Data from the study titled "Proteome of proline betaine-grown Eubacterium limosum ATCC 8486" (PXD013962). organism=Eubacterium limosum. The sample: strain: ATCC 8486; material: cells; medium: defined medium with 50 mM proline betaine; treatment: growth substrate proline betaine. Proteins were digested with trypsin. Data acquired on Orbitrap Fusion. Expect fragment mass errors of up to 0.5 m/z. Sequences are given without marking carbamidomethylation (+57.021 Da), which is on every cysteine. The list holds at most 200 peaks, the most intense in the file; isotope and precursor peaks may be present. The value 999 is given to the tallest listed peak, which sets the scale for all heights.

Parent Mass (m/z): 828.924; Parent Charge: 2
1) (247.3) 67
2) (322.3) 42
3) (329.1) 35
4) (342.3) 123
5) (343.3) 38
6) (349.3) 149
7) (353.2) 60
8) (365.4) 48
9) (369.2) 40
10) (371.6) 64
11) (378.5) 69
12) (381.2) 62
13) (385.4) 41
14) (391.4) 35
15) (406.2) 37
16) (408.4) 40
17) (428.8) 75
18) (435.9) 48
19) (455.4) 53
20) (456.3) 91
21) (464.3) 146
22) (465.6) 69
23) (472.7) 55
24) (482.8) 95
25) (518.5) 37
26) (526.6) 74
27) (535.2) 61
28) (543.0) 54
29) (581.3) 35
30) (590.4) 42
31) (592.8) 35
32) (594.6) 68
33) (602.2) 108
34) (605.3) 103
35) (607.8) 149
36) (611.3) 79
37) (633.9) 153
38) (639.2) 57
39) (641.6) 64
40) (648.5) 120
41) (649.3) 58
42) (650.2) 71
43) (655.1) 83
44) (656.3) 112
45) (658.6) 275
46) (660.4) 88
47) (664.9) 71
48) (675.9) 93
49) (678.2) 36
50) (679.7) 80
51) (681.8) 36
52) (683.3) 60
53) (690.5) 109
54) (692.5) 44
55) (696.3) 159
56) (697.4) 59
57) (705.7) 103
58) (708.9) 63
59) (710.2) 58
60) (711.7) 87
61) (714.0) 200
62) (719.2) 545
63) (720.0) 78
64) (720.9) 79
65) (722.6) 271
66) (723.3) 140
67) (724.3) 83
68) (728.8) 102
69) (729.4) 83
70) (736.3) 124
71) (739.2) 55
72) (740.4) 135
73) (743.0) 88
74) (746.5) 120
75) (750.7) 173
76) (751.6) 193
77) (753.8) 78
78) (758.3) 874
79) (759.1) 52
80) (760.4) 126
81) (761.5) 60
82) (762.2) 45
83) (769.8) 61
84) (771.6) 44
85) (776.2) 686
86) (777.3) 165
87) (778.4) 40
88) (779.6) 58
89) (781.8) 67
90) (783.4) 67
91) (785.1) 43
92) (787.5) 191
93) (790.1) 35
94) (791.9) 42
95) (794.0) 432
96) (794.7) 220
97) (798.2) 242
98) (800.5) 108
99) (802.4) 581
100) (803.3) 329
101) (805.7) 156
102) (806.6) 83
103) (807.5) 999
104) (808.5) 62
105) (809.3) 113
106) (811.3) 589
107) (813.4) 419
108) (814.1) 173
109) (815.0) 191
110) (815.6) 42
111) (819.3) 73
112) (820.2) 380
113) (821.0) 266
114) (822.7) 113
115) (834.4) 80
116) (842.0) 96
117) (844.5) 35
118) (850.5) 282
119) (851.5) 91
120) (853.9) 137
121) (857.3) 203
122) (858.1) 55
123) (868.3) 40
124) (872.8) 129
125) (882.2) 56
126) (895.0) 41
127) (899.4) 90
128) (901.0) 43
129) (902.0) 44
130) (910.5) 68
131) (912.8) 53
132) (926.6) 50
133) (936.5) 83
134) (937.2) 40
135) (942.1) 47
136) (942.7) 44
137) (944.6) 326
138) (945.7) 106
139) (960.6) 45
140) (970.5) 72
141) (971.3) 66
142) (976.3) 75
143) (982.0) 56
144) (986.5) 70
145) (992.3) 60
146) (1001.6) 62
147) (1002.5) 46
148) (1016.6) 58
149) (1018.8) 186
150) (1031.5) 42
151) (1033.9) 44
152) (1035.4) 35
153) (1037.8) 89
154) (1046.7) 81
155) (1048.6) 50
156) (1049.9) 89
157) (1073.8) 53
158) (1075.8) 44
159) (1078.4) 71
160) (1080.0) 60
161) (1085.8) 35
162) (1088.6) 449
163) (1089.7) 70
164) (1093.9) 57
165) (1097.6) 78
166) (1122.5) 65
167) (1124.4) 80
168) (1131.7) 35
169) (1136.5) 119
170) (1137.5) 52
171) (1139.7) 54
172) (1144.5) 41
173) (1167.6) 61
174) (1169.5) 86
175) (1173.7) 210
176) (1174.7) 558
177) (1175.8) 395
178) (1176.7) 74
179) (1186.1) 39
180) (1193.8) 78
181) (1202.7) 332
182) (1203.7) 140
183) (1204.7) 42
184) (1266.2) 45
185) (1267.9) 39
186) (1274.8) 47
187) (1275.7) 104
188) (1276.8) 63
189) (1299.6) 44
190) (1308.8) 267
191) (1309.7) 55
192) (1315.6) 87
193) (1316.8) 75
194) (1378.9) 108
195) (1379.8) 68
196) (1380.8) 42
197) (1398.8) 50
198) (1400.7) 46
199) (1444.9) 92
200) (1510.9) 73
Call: VLEINGSHPVFDAMK (prob. 0.99)
Modified residues: none
Backbone bonds with an ion: 10 of 14
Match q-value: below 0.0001
Protein: Chaperone protein HtpG (htpG, A0AAC9W1V7)
Residues: 577-591
Taxon: Eubacterium limosum
Matched peaks:
342.3: b(3)
349.3: y(3)
455.4: b(4)
464.3: y(4)
611.3: y(5)
655.1: b(12)^2
658.6: y(12)^2
807.5: y(7)
808.5: y(7)+i
820.2: p-H2O^2
850.5: b(8)
851.5: b(8)+i
926.6: y(8)-H2O
944.6: y(8)
945.7: y(8)+i
1031.5: y(9)
1046.7: b(10)
1088.6: y(10)
1089.7: y(10)+i
1193.8: b(11)
1202.7: y(11)
1203.7: y(11)+i
1308.8: b(12)
1309.7: b(12)+i
1444.9: y(13)